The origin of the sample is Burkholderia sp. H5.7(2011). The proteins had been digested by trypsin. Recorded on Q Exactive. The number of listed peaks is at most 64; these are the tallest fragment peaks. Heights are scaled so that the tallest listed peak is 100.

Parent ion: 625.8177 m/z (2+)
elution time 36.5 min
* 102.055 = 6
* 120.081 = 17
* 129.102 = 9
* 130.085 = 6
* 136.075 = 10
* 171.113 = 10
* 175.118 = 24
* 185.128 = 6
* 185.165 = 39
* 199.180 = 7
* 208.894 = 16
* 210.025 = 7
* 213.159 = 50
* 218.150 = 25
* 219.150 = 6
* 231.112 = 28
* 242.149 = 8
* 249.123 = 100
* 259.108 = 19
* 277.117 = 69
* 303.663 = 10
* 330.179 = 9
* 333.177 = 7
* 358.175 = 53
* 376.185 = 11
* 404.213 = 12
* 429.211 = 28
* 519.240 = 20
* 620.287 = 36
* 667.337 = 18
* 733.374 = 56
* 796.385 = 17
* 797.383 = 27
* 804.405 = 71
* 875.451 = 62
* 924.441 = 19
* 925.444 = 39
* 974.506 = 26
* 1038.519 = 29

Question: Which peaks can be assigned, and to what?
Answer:
m/z 102.055: a1
m/z 120.081: Imm-F
m/z 129.102: y1-H2O
m/z 130.085: y1-NH3
m/z 171.113: int VA
m/z 185.128: int AL
m/z 218.150: y2
m/z 242.149: int VAA
m/z 249.123: a2
m/z 259.108: b2-H2O
m/z 277.117: b2
m/z 333.177: y3
m/z 358.175: b3-H2O
m/z 376.185: b3
m/z 404.213: y4
m/z 429.211: b4-H2O
m/z 519.240: y5
m/z 620.287: y6
m/z 733.374: y7
m/z 804.405: y8
m/z 875.451: y9
m/z 974.506: y10

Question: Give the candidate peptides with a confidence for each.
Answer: EFVAALTDADAK [99%]

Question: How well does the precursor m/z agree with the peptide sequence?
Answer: From the calculated m/z, 625.8168, an error of +1.4 ppm follows.